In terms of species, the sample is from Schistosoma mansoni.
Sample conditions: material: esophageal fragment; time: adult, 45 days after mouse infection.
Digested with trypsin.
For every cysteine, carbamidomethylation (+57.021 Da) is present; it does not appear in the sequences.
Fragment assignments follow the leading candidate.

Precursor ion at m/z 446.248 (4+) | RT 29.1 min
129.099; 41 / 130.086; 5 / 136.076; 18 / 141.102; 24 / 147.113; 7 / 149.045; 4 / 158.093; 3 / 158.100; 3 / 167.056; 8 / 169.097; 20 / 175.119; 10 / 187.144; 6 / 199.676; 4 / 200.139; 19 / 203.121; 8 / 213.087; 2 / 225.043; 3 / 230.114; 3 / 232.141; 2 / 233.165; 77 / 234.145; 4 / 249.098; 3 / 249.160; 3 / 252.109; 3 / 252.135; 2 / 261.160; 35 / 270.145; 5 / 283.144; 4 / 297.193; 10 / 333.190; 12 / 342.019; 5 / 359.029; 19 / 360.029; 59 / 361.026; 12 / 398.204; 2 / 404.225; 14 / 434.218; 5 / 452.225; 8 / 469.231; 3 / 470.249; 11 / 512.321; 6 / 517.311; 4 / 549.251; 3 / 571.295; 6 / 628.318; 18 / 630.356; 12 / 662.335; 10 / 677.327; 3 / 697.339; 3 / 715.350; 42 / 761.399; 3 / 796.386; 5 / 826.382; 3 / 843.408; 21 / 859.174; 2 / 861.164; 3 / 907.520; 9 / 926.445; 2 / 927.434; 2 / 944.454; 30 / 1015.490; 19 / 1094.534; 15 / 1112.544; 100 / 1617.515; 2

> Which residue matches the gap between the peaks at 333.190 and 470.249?
Subtraction gives 137.059, which matches the residue mass of histidine (H) (137.059).

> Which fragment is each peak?
175.12 y1 +R
333.19 y3 +GT
470.25 y4 +H
571.30 y5 +T
628.32 y6 +G
715.35 y7 +S
843.41 y8 +Q
944.45 y9 +T
1015.49 y10 +A
1112.54 y11 +P
261.16 b2 +IF
158.09 y1-NH3
697.34 y7-H2O
826.38 y8-NH3
926.45 y9-H2O
927.43 y9-NH3
1094.53 y11-H2O
233.17 a2
141.10 internal PA-CO
169.10 internal PA
200.14 internal AK
230.11 internal TQ
252.14 internal PAT-H2O
270.15 internal PAT
297.19 internal PAK
398.20 internal PATQ

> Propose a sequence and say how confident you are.
IFIPAKPATQSGTHGTR
ID confidence: 99%

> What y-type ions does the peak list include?
y1, y3, y4, y5, y6, y7, y8, y9, y10 and y11.

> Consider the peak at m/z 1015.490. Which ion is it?
The ion at m/z 1015.490 is y10, corresponding to the last 10 residues (ATQSGTHGTR), charge 1+.

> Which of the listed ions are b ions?
b2.

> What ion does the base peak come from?
m/z 1112.544 represents y11, namely the last 11 residues (PATQSGTHGTR), charge 1+.